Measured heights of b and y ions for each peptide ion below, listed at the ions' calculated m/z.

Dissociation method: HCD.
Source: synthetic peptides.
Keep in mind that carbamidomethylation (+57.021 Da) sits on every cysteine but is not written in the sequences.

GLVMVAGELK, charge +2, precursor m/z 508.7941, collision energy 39
147.1128|37 [y1]
171.1128|100 [b2]
260.1969|80 [y2]
270.1812|64 [b3]
389.2395|7 [y3]
401.2217|6 [b4]
446.2609|53 [y4]
517.2980|90 [y5]
616.3665|81 [y6]
747.4069|77 [y7]
846.4753|20 [y8]

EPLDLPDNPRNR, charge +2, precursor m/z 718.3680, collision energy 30
175.1190|5 [y1]
289.1619|1 [y2]
434.7228|9 [y7 2+]
455.2137|3 [b4]
491.2649|100 [y8 2+]
542.3157|3 [y4]
548.7783|6 [y9 2+]
568.2977|6 [b5]
605.3204|4 [y10 2+]
653.8467|64 [y11 2+]
656.3587|27 [y5]
780.3774|6 [b7]
868.4384|10 [y7]
894.4203|3 [b8]
981.5225|4 [y8]
1096.5494|1 [y9]
1147.5742|1 [b10]
1261.6172|1 [b11]

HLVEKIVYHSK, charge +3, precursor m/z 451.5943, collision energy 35
147.1128|59 [y1]
234.1448|23 [y2]
240.1343|30 [b4 2+]
251.1503|100 [b2]
350.2187|36 [b3]
360.7238|22 [b6 2+]
371.2037|36 [y3]
373.7134|11 [y6 2+]
479.2613|45 [b4]
534.2671|60 [y4]
607.3562|32 [b5]
608.3585|10 [y10 2+]
633.3355|76 [y5]
746.4196|22 [y6]

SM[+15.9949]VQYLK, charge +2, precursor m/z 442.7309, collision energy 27
147.1128|26 [y1]
235.0747|46 [b2]
260.1969|13 [y2]
325.6972|1 [y5 2+]
334.1431|8 [b3]
399.2149|7 [y6 2+]
423.2602|23 [y3]
462.2017|5 [b4]
551.3188|23 [y4]
625.2650|6 [b5]
650.3872|100 [y5]
738.3491|1 [b6]
797.4226|5 [y6]

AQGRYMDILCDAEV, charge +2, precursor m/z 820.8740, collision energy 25
200.1030|9 [b2]
247.1288|11 [y2]
318.1660|3 [y3]
411.6818|2 [b7 2+]
413.2256|4 [b4]
433.1929|3 [y4]
468.2238|10 [b8 2+]
524.7659|12 [b9 2+]
576.2889|3 [b5]
593.2236|17 [y5]
604.7812|9 [b10 2+]
662.2947|57 [b11 2+]
697.8132|30 [b12 2+]
706.3076|19 [y6]
707.3293|21 [b6]
762.3345|19 [b13 2+]
819.3917|3 [y7]
822.3563|38 [b7]
935.4404|75 [b8]
1048.5244|100 [b9]
1208.5551|26 [b10]
1323.5820|24 [b11]
1394.6191|34 [b12]
1441.6450|6 [y12]
1523.6617|3 [b13]

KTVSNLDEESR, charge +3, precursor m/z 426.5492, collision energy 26
175.1190|7 [y1]
230.1499|3 [b2]
262.1510|32 [y2]
318.1352|6 [y5 2+]
322.1923|1 [b6 2+]
329.2183|11 [b3]
374.6772|3 [y6 2+]
379.7058|1 [b7 2+]
391.1936|36 [y3]
416.2504|6 [b4]
520.2361|78 [y4]
530.2933|57 [b5]
635.2631|100 [y5]
643.3774|15 [b6]
748.3472|6 [y6]
758.4043|10 [b7]

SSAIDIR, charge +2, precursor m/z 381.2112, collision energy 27
175.0713|27 [b2]
175.1190|8 [y1]
246.1084|6 [b3]
258.6606|3 [y4 2+]
288.2030|100 [y2]
294.1792|2 [y5 2+]
337.6952|1 [y6 2+]
403.2299|39 [y3]
474.2195|1 [b5]
516.3140|39 [y4]
587.3511|78 [y5]
674.3832|14 [y6]

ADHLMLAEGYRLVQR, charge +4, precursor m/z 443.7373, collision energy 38
175.1190|63 [y1]
187.0713|3 [b2]
303.1775|20 [y2]
324.1302|83 [b3]
336.2192|5 [y5 2+]
402.2459|17 [y3]
417.7509|9 [y6 2+]
437.2143|66 [b4]
446.2616|100 [y7 2+]
510.7829|72 [y8 2+]
515.3300|29 [y4]
529.2925|7 [y13 3+]
546.3015|86 [y9 2+]
568.2548|40 [b5]
602.8435|17 [y10 2+]
668.3637|3 [y11 2+]
681.3389|11 [b6]
724.9058|4 [y12 2+]

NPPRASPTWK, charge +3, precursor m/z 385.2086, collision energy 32
147.1128|38 [y1]
212.1030|3 [b2]
266.1499|14 [y4 2+]
268.6506|1 [b5 2+]
309.6659|1 [y5 2+]
333.1921|24 [y2]
345.1845|2 [y6 2+]
423.2350|5 [y7 2+]
434.2398|12 [y3]
471.7614|100 [y8 2+]
520.2878|14 [y9 2+]
531.2925|23 [y4]
536.2939|2 [b5]
618.3246|2 [y5]
623.3260|1 [b6]
689.3617|9 [y6]
821.4265|1 [b8]
942.5156|2 [y8]

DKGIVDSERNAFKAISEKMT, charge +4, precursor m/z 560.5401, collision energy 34
120.0655|100 [y1]
244.1292|73 [b2]
251.1060|52 [y2]
298.1414|2 [y5 2+]
301.1506|30 [b3]
354.6835|7 [y6 2+]
372.1878|1 [b10 3+]
379.2010|35 [y3]
390.2020|2 [y7 2+]
414.2347|25 [b4]
454.2495|9 [y8 2+]
465.9186|1 [y12 3+]
487.5879|2 [b13 3+]
500.7565|3 [b9 2+]
508.2436|13 [y4]
511.2670|26 [b14 3+]
513.3031|14 [b5]
527.7837|15 [y9 2+]
537.9435|18 [y14 3+]
548.9617|5 [b15 3+]
557.7780|10 [b10 2+]
576.2858|6 [y15 3+]
577.9724|2 [b16 3+]
593.2966|31 [b11 2+]
595.2756|66 [y5]
609.3086|31 [y16 3+]
620.3237|18 [y11 2+]
620.9865|16 [b17 3+]
628.3301|12 [b6]
647.0033|5 [y17 3+]
663.6848|20 [b18 3+]
666.0104|51 [y18 3+]
666.8307|24 [b12 2+]
698.3743|2 [y12 2+]
707.3650|8 [b19 3+]
708.3597|28 [y6]
715.3621|3 [b7]
730.8782|18 [b13 2+]
766.3968|14 [b14 2+]
779.3968|25 [y7]
806.4116|5 [y14 2+]
822.9388|3 [b15 2+]
863.9250|9 [y15 2+]
907.4918|4 [y8]
913.4593|13 [y16 2+]
930.9761|7 [b17 2+]

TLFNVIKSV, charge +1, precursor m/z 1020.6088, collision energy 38
205.1183|3 [y2]
215.1390|100 [b2]
333.2133|20 [y3]
362.2074|46 [b3]
476.2504|42 [b4]
575.3188|33 [b5]
903.5298|2 [b8]

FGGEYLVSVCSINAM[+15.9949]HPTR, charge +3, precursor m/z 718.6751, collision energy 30
175.1190|19 [y1]
205.0972|52 [b2]
262.1186|41 [b3]
373.2194|61 [y3]
391.1612|38 [b4]
510.2783|25 [y4]
554.2245|16 [b5]
601.7739|34 [y10 2+]
651.3081|26 [y11 2+]
657.3137|21 [y5]
667.3086|19 [b6]
694.8241|100 [y12 2+]
728.3508|23 [y6]
744.3583|72 [y13 2+]
766.3770|6 [b7]
800.9003|48 [y14 2+]
842.3937|45 [y7]
882.4320|24 [y15 2+]
955.4778|27 [y8]
975.4641|15 [y17 2+]
1003.9748|26 [y18 2+]
1042.5099|28 [y9]
1202.5405|28 [y10]
1388.6410|20 [y12]
1487.7094|8 [y13]